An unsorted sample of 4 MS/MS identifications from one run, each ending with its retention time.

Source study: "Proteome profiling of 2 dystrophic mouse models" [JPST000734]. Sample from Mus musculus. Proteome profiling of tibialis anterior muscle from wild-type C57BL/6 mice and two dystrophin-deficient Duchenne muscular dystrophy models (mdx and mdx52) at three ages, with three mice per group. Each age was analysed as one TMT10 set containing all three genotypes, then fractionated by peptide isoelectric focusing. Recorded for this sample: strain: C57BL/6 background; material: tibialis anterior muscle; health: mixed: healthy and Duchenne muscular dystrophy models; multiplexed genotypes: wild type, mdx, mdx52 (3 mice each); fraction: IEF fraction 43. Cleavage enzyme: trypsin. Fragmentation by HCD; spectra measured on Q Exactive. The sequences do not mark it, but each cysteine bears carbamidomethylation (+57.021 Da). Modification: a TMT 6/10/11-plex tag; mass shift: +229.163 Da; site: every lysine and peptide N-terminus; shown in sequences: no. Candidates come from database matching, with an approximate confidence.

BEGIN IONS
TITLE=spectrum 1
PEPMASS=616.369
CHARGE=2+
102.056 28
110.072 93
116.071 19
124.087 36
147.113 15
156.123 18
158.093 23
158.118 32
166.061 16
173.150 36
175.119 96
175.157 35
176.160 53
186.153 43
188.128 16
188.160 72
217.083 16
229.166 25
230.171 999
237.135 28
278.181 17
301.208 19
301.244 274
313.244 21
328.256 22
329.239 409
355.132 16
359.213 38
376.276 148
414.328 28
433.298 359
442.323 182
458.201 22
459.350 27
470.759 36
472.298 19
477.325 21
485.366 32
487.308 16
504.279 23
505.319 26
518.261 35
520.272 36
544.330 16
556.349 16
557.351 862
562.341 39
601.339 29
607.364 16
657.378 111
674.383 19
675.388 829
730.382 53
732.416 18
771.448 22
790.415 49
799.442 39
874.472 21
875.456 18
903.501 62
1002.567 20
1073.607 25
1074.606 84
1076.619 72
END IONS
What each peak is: [(376.276, "y1+ +K"), (433.298, "y2+ +G"), (562.341, "y3+ +E"), (675.388, "y4+ +P(+15.99)"), (790.415, "y5+ +D"), (903.501, "y6+ +L"), (329.239, "b1+ +V"), (442.323, "b2+ +L"), (557.351, "b3+ +D"), (799.442, "b5+ +P(+15.99)E"), (544.330, "y3-H2O+"), (657.378, "y4-H2O+"), (301.244, "a1+"), (414.328, "a2+"), (771.448, "a5+"), (607.364, "p-H2O++"), (102.056, "Imm-E"), (230.171, "cleaved tag")]
Candidates, best first:
1. VLDP(+15.99)EGK | 90%
Retention time: 33.3 min

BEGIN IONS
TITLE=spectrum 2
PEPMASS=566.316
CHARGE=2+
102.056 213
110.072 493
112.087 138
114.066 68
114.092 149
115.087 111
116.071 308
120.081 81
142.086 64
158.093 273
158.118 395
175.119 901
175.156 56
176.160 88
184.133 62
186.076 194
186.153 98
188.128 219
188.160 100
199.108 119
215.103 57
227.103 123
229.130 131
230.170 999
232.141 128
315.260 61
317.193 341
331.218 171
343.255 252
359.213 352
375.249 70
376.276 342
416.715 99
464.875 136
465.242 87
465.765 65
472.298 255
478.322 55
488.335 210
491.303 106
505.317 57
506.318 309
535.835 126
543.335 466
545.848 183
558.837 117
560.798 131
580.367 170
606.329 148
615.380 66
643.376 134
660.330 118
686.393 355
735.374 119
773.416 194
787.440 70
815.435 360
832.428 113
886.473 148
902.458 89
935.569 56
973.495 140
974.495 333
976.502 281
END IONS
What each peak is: [(175.119, "y1+ +R"), (317.193, "y3+ +AA"), (660.330, "y6+ +AE(+14.02)E"), (773.416, "y7+ +L"), (359.213, "b1+ +E"), (472.298, "b2+ +L"), (543.335, "b3+ +A"), (686.393, "b4+ +E(+14.02)"), (815.435, "b5+ +E"), (886.473, "b6+ +A"), (158.093, "y1-NH3+"), (229.130, "y2-NH3+"), (331.218, "a1+"), (787.440, "a5+"), (102.056, "Imm-E"), (112.087, "Imm-R-NH3"), (230.170, "cleaved tag")]
Candidates, best first:
1. ELAE(+14.02)EAAR | 85%
Retention time: 27.6 min

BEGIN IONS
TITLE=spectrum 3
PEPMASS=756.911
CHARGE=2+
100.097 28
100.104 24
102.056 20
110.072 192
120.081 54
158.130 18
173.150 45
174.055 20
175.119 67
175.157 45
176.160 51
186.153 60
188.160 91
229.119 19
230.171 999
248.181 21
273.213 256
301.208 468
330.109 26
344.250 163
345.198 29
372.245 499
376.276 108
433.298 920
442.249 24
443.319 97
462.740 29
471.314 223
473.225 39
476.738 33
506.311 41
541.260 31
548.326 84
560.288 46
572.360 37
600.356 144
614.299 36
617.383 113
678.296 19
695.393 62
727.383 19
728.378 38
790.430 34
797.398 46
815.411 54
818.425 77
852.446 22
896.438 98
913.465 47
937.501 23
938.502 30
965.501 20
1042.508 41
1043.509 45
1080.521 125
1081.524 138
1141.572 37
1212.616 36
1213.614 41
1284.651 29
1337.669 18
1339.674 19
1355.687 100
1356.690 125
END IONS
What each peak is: [(376.276, "y1+ +K"), (433.298, "y2+ +G"), (548.326, "y3+ +D"), (695.393, "y4+ +F"), (913.465, "y5+ +W(+31.99)"), (1042.508, "y6+ +E"), (1141.572, "y7+ +V"), (1212.616, "y8+ +A"), (301.208, "b1+ +A"), (372.245, "b2+ +A"), (471.314, "b3+ +V"), (600.356, "b4+ +E"), (818.425, "b5+ +W(+31.99)"), (965.501, "b6+ +F"), (1080.521, "b7+ +D"), (896.438, "y5-NH3+"), (273.213, "a1+"), (344.250, "a2+"), (443.319, "a3+"), (572.360, "a4+"), (790.430, "a5+"), (937.501, "a6+"), (229.119, "internal VE"), (102.056, "Imm-E"), (120.081, "Imm-F"), (230.171, "cleaved tag"), (1043.509, "y6+ iso1"), (1081.524, "b7+ iso1"), (1213.614, "y8+ iso1")]
Candidates, best first:
1. AAVEW(+31.99)FDGK | 90%
Retention time: 46.8 min

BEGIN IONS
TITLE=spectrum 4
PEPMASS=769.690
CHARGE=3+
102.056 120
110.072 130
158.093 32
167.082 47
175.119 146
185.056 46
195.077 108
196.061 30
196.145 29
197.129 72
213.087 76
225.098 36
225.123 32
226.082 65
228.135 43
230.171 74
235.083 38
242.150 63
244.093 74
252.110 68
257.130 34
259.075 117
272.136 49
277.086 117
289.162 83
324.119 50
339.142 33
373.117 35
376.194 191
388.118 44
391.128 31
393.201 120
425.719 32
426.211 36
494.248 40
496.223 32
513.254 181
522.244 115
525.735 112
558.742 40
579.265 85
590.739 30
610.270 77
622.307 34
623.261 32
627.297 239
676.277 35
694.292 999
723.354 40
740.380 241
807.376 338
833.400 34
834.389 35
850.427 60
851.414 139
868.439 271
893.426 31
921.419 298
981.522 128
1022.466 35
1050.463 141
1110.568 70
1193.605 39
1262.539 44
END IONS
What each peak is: [(175.119, "y1+ +R"), (289.162, "y2+ +N"), (376.194, "y3+ +S"), (513.254, "y4+ +H"), (257.130, "y4++"), (627.297, "y5+ +N"), (740.380, "y6+ +L"), (868.439, "y7+ +Q"), (981.522, "y8+ +I"), (1110.568, "y9+ +E"), (393.201, "b1+ +M(+31.99)"), (522.244, "b2+ +E"), (579.265, "b3+ +G"), (694.292, "b4+ +D"), (807.376, "b5+ +L"), (921.419, "b6+ +N"), (1050.463, "b7+ +E"), (158.093, "y1-NH3+"), (272.136, "y2-NH3+"), (496.223, "y4-NH3+"), (610.270, "y5-NH3+"), (723.354, "y6-NH3+"), (850.427, "y7-H2O+"), (851.414, "y7-NH3+"), (425.719, "y7-H2O++"), (426.211, "y7-NH3++"), (1193.605, "y10-CH4SO+"), (676.277, "b4-H2O+"), (1262.539, "b9-CH4SO+"), (494.248, "a2+"), (893.426, "a6+"), (1022.466, "a7+"), (225.098, "internal HS"), (226.082, "internal NE-H2O"), (228.135, "internal LN"), (242.150, "internal IQ"), (244.093, "internal NE"), (252.110, "internal NH"), (259.075, "internal EM(+15.99)-H2O"), (277.086, "internal EM(+15.99)"), (339.142, "internal NHS"), (373.117, "internal NEM(+15.99)-H2O"), (391.128, "internal NEM(+15.99)"), (102.056, "Imm-E"), (110.072, "Imm-H"), (230.171, "cleaved tag")]
Candidates, best first:
1. M(+31.99)EGDLNEM(+15.99)EIQLNHSNR | 90%
Retention time: 31.3 min